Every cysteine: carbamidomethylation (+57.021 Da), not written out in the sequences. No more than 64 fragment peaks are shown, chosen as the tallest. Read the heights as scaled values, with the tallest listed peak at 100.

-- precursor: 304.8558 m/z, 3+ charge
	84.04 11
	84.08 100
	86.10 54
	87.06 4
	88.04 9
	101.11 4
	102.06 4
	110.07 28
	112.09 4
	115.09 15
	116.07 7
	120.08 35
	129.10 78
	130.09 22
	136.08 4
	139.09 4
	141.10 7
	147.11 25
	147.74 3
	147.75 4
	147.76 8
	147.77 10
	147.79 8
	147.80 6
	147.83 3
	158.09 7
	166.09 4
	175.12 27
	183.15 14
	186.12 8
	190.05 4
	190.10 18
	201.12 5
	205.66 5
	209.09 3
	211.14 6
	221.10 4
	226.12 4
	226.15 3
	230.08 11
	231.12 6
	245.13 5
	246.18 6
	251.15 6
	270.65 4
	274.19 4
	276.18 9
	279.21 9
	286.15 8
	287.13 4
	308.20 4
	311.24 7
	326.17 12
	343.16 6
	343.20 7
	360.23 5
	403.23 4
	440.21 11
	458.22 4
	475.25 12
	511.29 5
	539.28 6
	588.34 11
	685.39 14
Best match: VKPLN(deam)NVK
Match probability: 90%
Other candidates: VKPLNN(deam)VK - 10%
Monoisotopic mass: 911.5440 Da
Observed mass: 911.546 Da
Explained peaks for the first candidate:
84.08 → immonium K-NH3
129.10 → y_1-H2O
86.10 → immonium L/I
147.11 → y_1
130.09 → y_1-NH3
685.39 → y_6
475.25 → y_4
326.17 → internal PLN(deam)
440.21 → internal PLN(deam)N
588.34 → y_5
343.20 → y_6(2+)
246.18 → y_2
539.28 → internal PLN(deam)NV
211.14 → b_2-NH3
343.16 → internal LN(deam)N
360.23 → y_3
87.06 → immonium N
101.11 → immonium K
458.22 → y_4-NH3
308.20 → b_3-NH3

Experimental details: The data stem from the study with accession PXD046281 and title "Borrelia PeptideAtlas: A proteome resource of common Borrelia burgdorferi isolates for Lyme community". The origin of the sample is Borreliella burgdorferi. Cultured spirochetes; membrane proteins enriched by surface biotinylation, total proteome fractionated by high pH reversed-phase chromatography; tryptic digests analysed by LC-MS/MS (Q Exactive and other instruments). Sample details: run type: fraction series; strain: B31-5A4; extract: total proteome, high pH reversed-phase fractionation; fraction: fraction 9.